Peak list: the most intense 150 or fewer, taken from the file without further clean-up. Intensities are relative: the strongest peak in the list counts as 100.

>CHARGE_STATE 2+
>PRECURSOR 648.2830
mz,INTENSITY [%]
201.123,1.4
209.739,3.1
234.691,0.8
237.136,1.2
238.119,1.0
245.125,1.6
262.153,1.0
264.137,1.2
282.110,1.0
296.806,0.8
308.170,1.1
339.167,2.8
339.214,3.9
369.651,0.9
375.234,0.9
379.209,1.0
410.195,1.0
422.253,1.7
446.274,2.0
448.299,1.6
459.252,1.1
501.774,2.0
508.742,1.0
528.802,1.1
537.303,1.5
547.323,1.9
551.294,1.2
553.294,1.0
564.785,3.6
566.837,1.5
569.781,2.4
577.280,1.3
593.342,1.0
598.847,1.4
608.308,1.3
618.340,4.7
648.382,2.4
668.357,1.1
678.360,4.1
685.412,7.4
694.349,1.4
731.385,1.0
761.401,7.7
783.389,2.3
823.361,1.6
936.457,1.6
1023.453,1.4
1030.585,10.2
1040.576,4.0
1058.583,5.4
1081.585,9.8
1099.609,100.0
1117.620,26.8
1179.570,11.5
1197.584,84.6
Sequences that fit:
1. S[+79.9663]LRT[+79.9663]MTAISR: highly likely
Precursor mass error: +0.7 ppm
Cleavages seen: 6 of 9
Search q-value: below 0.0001
Protein: Transmembrane protein 44 (TMEM44, Q2T9K0)
Ions assigned:
245.125	y2-NH3
262.153	y2
339.214	b3-H3PO4
375.234	y3
446.274	y4
459.252	y8-H3PO4^2
547.323	y5
564.785	y9^2
678.360	y6
761.401	y7-H3PO4
823.361	b7-H3PO4
1030.585	y9-H3PO4

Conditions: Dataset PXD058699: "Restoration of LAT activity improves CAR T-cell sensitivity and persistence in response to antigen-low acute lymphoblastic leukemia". The sample under study is from Homo sapiens. Protease for the digest: trypsin. These spectra were measured on Q Exactive HF-X. Fragment peaks have been charge-reduced to 1+ wherever their charge could be determined.